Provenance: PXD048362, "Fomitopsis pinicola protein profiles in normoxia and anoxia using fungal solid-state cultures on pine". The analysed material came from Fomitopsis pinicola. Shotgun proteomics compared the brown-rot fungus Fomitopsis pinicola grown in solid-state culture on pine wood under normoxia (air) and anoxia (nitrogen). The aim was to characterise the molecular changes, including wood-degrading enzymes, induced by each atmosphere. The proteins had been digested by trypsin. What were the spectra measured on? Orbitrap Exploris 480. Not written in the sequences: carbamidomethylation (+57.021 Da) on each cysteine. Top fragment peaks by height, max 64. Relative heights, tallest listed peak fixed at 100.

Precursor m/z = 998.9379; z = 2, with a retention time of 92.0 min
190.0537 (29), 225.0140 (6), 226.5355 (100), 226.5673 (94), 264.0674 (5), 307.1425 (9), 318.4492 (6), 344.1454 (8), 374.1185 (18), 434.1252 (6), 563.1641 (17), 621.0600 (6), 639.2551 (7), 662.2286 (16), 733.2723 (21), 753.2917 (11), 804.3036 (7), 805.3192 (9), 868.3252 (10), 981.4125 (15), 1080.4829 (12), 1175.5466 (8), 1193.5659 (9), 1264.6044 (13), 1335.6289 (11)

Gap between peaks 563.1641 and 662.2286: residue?
Here the gap is 99.0645, a match for valine (V) with its residue mass of 99.0684.

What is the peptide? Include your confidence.
1. (+42.01)-M(+15.99)EDEVAALVIDNGSGMCK 0.99

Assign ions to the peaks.
b1+	190.0537
y2+	307.1425
int DEV	344.1454
int EDE	374.1185
b3+	434.1252
b4+	563.1641
y6+	639.2551
b5+	662.2286
b6+	733.2723
y7+	753.2917
b7+	804.3036
y8+	868.3252
y9+	981.4125
y10+	1080.4829
y11-H2O+	1175.5466
y11+	1193.5659
y12+	1264.6044
y13+	1335.6289

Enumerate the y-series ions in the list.
y2, y6, y7, y8, y9, y10, y11, y12 and y13.

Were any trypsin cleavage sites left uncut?
No missed sites.

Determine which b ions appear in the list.
b1, b3, b4, b5, b6 and b7.

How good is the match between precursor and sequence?
The mass error is +1.2 ppm, as the calculated m/z is 998.9367.